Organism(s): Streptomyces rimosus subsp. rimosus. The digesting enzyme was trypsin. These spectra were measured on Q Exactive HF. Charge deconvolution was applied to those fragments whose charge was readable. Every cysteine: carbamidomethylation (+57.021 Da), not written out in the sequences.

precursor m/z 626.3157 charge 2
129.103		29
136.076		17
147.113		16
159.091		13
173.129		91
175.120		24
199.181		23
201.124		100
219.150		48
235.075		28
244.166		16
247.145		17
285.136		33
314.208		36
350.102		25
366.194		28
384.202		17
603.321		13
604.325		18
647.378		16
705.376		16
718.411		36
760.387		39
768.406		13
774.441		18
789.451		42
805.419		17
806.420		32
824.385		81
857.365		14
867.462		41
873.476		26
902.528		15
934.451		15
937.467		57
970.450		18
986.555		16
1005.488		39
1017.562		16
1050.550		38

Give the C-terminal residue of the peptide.
K = lysine.

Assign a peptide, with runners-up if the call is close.
M[Oxidation]SDLAAATLQSK
Chance of being right: 0.99
Other contenders: -

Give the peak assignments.
129.103 (y_1-H2O); 147.113 (y_1); 235.075 (b_2); 350.102 (b_3); 647.378 (y_6); 718.411 (y_7); 789.451 (y_8); 902.528 (y_9); 1017.562 (y_10)

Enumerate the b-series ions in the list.
b2 and b3.